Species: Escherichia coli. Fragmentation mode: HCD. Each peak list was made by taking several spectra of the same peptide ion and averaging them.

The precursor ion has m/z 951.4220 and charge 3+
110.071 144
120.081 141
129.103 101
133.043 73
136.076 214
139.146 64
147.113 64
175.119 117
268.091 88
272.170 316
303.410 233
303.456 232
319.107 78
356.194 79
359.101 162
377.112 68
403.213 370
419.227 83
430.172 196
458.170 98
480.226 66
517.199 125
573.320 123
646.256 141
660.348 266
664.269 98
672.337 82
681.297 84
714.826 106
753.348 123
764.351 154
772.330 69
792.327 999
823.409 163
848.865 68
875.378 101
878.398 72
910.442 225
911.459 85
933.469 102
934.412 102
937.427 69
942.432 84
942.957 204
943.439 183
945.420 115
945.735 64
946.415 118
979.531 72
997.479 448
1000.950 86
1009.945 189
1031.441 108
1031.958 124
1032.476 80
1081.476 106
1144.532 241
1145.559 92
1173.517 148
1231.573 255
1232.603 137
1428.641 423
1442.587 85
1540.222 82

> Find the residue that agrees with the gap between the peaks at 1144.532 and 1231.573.
The two peaks differ by 87.041; this matches serine (S), residue mass 87.032.

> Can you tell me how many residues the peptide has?
It has 25 residues.

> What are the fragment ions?
792.327  b6
997.479  y9
1428.641  y13-H2O
403.213  y3
272.170  y2
660.348  y6
1231.573  y11
1144.532  y10
910.442  y8
136.076  Y immonium
430.172  b3
823.409  y7
110.071  H immonium
646.256  b5-H2O
120.081  F immonium
517.199  b4
573.320  y5
946.415  b8
175.119  y1
945.420  p-H2O(3+)
714.826  y13-H2O(2+)
664.269  b5
911.459  y8 isotope
133.043  C(cam) immonium
945.735  p-NH3(3+)

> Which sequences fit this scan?
(ac)-SYHSFQPGSRC(cam)GSQSFSSYSAVMPR (99%)